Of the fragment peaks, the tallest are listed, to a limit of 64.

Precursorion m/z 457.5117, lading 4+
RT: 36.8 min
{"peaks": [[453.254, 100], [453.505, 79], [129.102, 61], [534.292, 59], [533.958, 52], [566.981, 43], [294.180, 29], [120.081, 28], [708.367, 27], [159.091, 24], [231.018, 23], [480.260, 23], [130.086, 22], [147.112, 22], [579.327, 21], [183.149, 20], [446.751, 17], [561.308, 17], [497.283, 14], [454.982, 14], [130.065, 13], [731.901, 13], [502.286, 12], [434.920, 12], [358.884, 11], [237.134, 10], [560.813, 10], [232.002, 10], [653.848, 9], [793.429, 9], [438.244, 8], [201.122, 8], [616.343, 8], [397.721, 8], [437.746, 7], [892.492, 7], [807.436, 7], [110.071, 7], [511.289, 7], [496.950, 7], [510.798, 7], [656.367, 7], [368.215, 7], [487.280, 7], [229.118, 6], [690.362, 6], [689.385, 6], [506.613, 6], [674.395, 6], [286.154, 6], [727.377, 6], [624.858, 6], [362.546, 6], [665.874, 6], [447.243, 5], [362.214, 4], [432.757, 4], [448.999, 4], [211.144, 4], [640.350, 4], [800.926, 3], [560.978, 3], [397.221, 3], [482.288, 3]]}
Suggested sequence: KVHLREEKVEVWFK (99%)
Modifications: none | Chemical formula: C86H135N23O21 | Calculated mass: 1826.0203 Da | Precursor mass error: -1.4 ppm | Explained intensity: 74% | Cleavages seen: 10 of 13 | From protein: Homeobox protein goosecoid (GSC, P56915) | Location: 196-209 | Observed mass: 1826.018 Da | Order not shown by the fragments: L4-E7
Labelled peaks: {"453.25": "p-17^4+", "453.51": "p-17^4+ M+1", "129.10": "y1-18", "534.29": "y12^3+ M+1", "533.96": "y12^3+", "566.98": "y13^3+", "294.18": "y2", "120.08": "F immonium", "708.37": "y5", "159.09": "W immonium", "480.26": "y3", "130.09": "y1-17", "147.11": "y1", "579.33": "y4", "446.75": "b7^2+", "731.90": "y11^2+", "502.29": "b8-17^2+", "237.13": "internal VH", "438.24": "b7-17^2+", "201.12": "internal VE-28", "616.34": "b10-17^2+", "437.75": "b7-18^2+", "892.49": "b7", "807.44": "y6", "110.07": "H immonium", "510.80": "b8^2+", "229.12": "internal VE", "690.36": "y5-18", "674.40": "b11^2+", "286.15": "internal VW", "624.86": "b10^2+", "665.87": "b11-17^2+", "211.14": "b2-17", "560.98": "b13^3+"}

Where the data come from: Sample: Homo sapiens. The protein sample was treated with trypsin for digestion. Fragment ions were generated by HCD.